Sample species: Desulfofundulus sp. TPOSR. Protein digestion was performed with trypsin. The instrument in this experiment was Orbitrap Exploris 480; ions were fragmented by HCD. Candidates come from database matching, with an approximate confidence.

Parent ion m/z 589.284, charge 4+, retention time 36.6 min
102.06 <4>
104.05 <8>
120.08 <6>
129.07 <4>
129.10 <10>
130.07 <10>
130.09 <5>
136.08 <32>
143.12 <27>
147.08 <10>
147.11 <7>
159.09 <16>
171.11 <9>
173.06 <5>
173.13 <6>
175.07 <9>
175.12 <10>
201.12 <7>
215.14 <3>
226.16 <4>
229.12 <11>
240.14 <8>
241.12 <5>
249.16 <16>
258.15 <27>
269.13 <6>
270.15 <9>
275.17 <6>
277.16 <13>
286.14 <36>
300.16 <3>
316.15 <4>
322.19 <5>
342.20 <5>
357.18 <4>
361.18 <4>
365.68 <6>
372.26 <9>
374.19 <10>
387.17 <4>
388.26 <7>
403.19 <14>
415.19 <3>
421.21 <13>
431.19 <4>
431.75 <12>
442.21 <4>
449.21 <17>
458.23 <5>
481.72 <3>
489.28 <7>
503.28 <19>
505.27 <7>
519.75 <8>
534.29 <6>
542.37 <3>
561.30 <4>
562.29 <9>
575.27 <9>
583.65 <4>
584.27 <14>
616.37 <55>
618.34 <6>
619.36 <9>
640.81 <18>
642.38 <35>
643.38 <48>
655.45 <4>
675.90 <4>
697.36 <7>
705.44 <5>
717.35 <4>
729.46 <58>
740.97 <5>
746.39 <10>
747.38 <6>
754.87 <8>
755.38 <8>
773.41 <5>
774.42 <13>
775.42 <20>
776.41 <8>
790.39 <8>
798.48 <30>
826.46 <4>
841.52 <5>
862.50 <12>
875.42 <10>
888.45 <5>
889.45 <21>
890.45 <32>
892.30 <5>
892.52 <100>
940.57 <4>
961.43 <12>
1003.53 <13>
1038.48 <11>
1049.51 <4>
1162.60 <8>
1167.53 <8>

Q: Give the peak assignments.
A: 102.06 -> imm E; 120.08 -> imm F; 136.08 -> imm Y; 159.09 -> imm W; 175.12 -> y1; 286.14 -> b5-H2O++; 300.16 -> int. ADL; 342.20 -> int. DLL; 361.18 -> y3; 415.19 -> b7-NH3++; 442.21 -> b4; 489.28 -> y4; 519.75 -> y8++; 575.27 -> y9-H2O++; 584.27 -> y9++; 640.81 -> y10++; 697.36 -> y11++; 746.39 -> y6; 747.38 -> y18+++; 754.87 -> y12++; 790.39 -> y13++; 875.42 -> y7; 961.43 -> b8; 1038.48 -> y8; 1167.53 -> y9

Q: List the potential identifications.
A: NGRNFWADLLEYEQEKGER
Chance of being right: 99%
Runners-up: nothing close
Another precursor seems to contribute: SSLDMPAWLR (2+), giving 175.07 -> b2; 403.19 -> b4; 642.38 -> y5; 773.41 -> y6; 888.45 -> y7